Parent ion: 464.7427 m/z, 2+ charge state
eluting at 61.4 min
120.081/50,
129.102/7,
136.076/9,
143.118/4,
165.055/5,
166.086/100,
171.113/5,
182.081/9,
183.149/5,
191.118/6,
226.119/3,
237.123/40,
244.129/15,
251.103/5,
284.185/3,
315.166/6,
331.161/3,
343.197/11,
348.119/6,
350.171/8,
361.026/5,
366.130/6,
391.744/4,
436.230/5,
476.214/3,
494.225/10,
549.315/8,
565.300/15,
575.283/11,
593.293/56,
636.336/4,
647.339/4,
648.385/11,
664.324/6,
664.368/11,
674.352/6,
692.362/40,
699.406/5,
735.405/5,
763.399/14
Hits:
#1 KDSYVVAF - 0.99
Mods: none
Formula: C44H65N9O13
Calculated mass: 927.4702 Da
Matched intensity: 81%
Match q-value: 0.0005
Taxon: Homo sapiens
Measured neutral mass: 927.471 Da
Residues whose order the peaks leave open: K1-D2
Identified fragments: 166.086 y1, 237.123 y2, 244.129 b2, 331.161 b3, 494.225 b4, 593.293 b5, 692.362 b6, 763.399 b7, 226.119 b2-H2O, 476.214 b4-H2O, 575.283 b5-H2O, 674.352 b6-H2O, 565.300 a5, 664.368 a6, 735.405 a7, 143.118 int VA-CO, 171.113 int VA, 251.103 int SY, 348.119 int DSY-H2O, 350.171 int SYV, 366.130 int DSY, 120.081 immonium F, 136.076 immonium Y

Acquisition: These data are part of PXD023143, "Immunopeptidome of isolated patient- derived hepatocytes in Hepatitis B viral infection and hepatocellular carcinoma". The origin of the sample is Homo sapiens. Experimental condition: extract: HLA-I bound peptides (immunoprecipitation). Digestion protocol: none (no protease). The peptide ions were fragmented by HCD; the mass spectrometer was Orbitrap Fusion Lumos.